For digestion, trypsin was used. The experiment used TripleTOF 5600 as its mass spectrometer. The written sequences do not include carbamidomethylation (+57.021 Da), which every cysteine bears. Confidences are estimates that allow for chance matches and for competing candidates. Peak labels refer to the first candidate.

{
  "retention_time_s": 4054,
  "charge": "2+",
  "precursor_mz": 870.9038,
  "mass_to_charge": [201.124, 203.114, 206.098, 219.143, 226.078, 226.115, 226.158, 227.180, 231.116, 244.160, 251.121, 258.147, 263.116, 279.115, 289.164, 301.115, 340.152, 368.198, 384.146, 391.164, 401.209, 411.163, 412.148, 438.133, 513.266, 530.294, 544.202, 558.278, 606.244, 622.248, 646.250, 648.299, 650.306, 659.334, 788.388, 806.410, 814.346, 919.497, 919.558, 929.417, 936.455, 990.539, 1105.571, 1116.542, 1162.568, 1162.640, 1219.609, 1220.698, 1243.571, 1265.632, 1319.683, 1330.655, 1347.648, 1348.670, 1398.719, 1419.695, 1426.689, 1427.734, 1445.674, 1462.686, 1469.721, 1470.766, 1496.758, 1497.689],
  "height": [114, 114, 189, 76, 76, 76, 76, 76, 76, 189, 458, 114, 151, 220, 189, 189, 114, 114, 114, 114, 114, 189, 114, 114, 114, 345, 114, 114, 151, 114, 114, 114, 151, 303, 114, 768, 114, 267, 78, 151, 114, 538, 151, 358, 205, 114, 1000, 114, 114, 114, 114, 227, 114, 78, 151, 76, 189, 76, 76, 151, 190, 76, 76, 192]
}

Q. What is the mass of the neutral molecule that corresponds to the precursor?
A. That works out to 1739.793 Da: (m/z − 1.00728) × 2.

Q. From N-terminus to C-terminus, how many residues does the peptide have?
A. Length: 15 residues.

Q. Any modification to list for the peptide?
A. None to report.

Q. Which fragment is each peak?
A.
y_2+: 289.164
y_4+: 530.294
y_6+: 806.410
y_7+: 919.497
y_8+: 990.539
y_9+: 1105.571
y_10+: 1162.568
y_11+: 1219.609
y_12+: 1347.648
y_13+: 1462.686
b_2+: 279.115
y_12-NH3+: 1330.655
y_13-NH3+: 1445.674
a_2+: 251.121
internal DQG: 301.115

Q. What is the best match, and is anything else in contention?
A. MFDQGGDAIFEQLNR
Certainty: 99%

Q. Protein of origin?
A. Complex III subunit 9 (uqcr10, A0A060VQF0), residues 32 to 46.